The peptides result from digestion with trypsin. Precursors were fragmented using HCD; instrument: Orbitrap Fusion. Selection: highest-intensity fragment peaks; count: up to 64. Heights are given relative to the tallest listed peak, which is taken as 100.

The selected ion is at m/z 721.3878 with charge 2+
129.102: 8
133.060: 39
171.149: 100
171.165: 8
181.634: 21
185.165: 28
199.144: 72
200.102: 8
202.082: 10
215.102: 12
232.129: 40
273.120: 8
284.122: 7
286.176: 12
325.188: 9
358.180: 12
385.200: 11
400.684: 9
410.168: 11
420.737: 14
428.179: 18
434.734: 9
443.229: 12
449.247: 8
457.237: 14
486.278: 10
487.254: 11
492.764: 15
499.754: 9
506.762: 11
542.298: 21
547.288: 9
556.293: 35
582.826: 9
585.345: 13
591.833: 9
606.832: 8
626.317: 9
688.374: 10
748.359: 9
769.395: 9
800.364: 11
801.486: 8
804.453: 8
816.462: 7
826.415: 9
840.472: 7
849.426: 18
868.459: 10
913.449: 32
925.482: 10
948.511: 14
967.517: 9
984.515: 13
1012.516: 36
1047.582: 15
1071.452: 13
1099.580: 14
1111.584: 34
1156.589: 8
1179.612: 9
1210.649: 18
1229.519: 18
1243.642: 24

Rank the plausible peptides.
VVSGPGEKPM(+15.99)IVVN
Conf.: 99%

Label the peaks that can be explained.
[(171.15, "a2+"), (199.14, "b2+"), (232.13, "y2+"), (133.06, "y1+"), (556.29, "b11++"), (1111.58, "b11+"), (1243.64, "y12+"), (1210.65, "b12+"), (1047.58, "b11-CH4SO+"), (492.76, "y9-H2O++"), (1099.58, "y10+"), (984.52, "y9-H2O+"), (358.18, "int PM(+15.99)I"), (215.10, "y2-NH3+"), (286.18, "b3+"), (486.28, "int KPM(+15.99)I"), (688.37, "y6+"), (626.32, "b7+"), (547.29, "b11-H2O++"), (325.19, "b4-H2O+"), (499.75, "b10++"), (1156.59, "y11+"), (816.46, "y7+"), (284.12, "int PGE")]

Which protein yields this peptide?
Heat shock 70 kDa protein 4 (HSP70-4, Q9LHA8), residues 97 to 110; number of other genes with the same peptide: 1.

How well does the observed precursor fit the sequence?
Theoretical m/z 721.3896; mass error -2.5 ppm.

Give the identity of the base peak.
You are looking at a2+ at m/z 171.149, which corresponds to the first 2 residues (VV), charge 1+, minus CO.

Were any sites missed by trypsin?
It has none.